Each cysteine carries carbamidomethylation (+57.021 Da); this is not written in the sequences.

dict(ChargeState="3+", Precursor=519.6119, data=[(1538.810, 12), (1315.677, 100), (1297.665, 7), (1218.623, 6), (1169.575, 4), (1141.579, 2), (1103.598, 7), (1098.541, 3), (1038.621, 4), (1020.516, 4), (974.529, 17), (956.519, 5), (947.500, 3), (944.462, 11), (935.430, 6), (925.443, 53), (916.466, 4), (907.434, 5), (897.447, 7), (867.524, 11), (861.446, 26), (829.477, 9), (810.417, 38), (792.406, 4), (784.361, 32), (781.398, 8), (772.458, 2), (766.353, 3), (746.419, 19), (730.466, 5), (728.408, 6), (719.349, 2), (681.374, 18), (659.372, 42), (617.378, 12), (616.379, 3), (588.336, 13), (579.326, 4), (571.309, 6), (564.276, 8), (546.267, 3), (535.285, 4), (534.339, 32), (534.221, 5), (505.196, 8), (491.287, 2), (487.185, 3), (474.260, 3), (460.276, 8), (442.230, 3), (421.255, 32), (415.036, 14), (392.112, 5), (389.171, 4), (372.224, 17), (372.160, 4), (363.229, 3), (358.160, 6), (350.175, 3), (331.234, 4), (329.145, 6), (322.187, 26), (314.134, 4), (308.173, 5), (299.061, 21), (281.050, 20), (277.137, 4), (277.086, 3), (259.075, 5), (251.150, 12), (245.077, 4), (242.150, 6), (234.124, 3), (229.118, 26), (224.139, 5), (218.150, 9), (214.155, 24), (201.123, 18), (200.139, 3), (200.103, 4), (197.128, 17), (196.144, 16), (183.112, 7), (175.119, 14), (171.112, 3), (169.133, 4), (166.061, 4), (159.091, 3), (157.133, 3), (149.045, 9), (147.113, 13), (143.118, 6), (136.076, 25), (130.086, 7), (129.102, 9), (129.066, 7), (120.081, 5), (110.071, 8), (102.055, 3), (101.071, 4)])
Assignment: IHPESYGLAQELAK via the M+1 peak - high
Mods: none
Formula: C70H110N18O22
Calculated mass: 1554.8042 Da
Share of listed intensity explained: 27%
Bond coverage: 10 of 13
Precursor neutral mass: 1555.814 Da (M+1 peak)
Ions assigned:
y1: 147.113
y2: 218.150
y3: 331.234
y4: 460.276
y5: 588.336
y6: 659.372
y7: 772.458
y8: 829.477
b2: 251.150
b5: 564.276
b7: 784.361
b8: 897.447
y1-H2O: 129.102
y1-NH3: 130.086
y2-H2O: 200.139
y2-NH3: 201.123
y5-NH3: 571.309
y9-H2O: 974.529
b5-H2O: 546.267
b7-H2O: 766.353
internal-GLA: 242.150
internal-PES: 314.134
internal-AQE: 329.145
internal-LAQE: 442.230
internal-PESYG: 534.221
Imm-Q: 101.071
Imm-E: 102.055
Imm-H: 110.071
Imm-Y: 136.076

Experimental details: Source species: Nicotiana benthamiana. Experimental condition: material: leaf nuclear fractions and isolated Cajal bodies; extract: fluorescence-activated sorted nuclei and particles, crosslink reversed; method: label-free, Orbitrap Exploris 480, top20 HCD; pooled peak list. Protease for the digest: trypsin. Note that fragments of known charge are reported as if singly charged.